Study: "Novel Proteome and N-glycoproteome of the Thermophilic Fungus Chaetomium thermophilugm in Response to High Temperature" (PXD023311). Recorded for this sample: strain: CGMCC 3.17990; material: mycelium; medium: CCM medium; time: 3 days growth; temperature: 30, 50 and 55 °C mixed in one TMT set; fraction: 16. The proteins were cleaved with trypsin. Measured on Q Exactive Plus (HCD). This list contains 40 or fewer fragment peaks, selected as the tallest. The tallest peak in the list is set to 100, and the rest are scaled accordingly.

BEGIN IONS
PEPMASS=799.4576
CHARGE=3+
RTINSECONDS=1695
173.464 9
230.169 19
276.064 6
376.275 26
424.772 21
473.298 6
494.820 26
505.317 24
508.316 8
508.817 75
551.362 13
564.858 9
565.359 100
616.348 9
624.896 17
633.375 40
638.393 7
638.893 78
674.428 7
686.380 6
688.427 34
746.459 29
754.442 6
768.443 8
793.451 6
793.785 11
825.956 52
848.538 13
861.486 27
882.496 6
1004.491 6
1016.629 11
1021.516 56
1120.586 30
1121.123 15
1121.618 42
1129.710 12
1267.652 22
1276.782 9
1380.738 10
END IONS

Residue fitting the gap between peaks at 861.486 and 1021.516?
The interval measures 160.030 and matches cysteine (C) with carbamidomethylation, residue mass 160.031.

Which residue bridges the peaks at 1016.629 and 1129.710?
The distance between the peaks is 113.081, which fits the residue mass of leucine or isoleucine (L/I), 113.084.

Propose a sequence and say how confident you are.
[TMT6plex]-FK[TMT6plex]NPALFVC[Carbamidomethyl]DIQEK[TMT6plex]
Confidence in the match: confident, 99%
Close rivals: n/a

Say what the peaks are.
230.17 (intact tag) | 276.06 (internal C[Carbamidomethyl]D) | 376.28 (y1) | 424.77 (b3^2+) | 473.30 (b4^2+) | 505.32 (y2) | 508.82 (b5^2+) | 565.36 (b6^2+) | 616.35 (y3-NH3) | 633.38 (y3) | 638.89 (b7^2+) | 688.43 (b8^2+) | 746.46 (y4) | 768.44 (b9^2+) | 793.45 (prec-H2O^3+) | 793.79 (prec-NH3^3+) | 825.96 (b10^2+) | 848.54 (b3) | 861.49 (y5) | 882.50 (b11^2+) | 1004.49 (y6-NH3) | 1016.63 (b5) | 1021.52 (y6) | 1120.59 (y7) | 1129.71 (b6) | 1267.65 (y8) | 1276.78 (b7) | 1380.74 (y9)

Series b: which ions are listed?
b3, b4, b5, b6, b7, b8, b9, b10 and b11.

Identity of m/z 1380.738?
The signal at m/z 1380.738 is annotated y9: the last 9 residues (LFVCDIQEK), charge 1+.

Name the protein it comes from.
Isochorismatase-like domain-containing protein (CTHT_0024050, G0S546, Chaetomium thermophilum), residues 10 to 23.

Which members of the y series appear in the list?
y1, y2, y3, y4, y5, y6, y7, y8 and y9.